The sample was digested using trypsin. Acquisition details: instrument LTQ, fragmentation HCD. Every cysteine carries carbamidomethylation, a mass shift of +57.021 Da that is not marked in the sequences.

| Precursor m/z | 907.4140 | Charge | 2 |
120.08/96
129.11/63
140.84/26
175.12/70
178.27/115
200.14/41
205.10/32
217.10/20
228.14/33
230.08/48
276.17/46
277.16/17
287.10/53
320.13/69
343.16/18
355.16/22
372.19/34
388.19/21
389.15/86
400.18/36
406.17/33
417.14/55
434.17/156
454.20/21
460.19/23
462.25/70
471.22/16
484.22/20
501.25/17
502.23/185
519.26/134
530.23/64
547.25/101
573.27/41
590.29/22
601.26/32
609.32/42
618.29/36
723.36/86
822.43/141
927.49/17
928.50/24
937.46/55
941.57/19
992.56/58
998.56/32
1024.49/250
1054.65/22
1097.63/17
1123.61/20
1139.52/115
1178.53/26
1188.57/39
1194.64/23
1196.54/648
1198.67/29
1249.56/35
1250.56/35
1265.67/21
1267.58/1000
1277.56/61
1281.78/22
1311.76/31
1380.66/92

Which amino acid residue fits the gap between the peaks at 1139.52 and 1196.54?
The distance between the peaks is 57.02, which fits the residue mass of glycine (G), 57.02.

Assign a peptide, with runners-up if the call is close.
FGDNIAGDSDVNFWTR
How sure: very high

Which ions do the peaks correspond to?
- 120.08: imm F
- 175.12: y1
- 200.14: NI-CO internal
- 205.10: b2
- 228.14: NI internal
- 230.08: DN internal
- 276.17: y2
- 287.10: GDN internal
- 320.13: b3
- 343.16: DNI internal
- 400.18: GDNI internal
- 406.17: a4
- 417.14: b4-NH3
- 434.17: b4
- 462.25: y3
- 519.26: a5
- 530.23: b5-NH3
- 547.25: b5
- 590.29: a6
- 601.26: b6-NH3
- 609.32: y4
- 618.29: b6
- 723.36: y5
- 822.43: y6
- 937.46: y7
- 1024.49: y8
- 1139.52: y9
- 1178.53: y10-H2O
- 1196.54: y10
- 1249.56: y11-H2O
- 1250.56: y11-NH3
- 1267.58: y11
- 1380.66: y12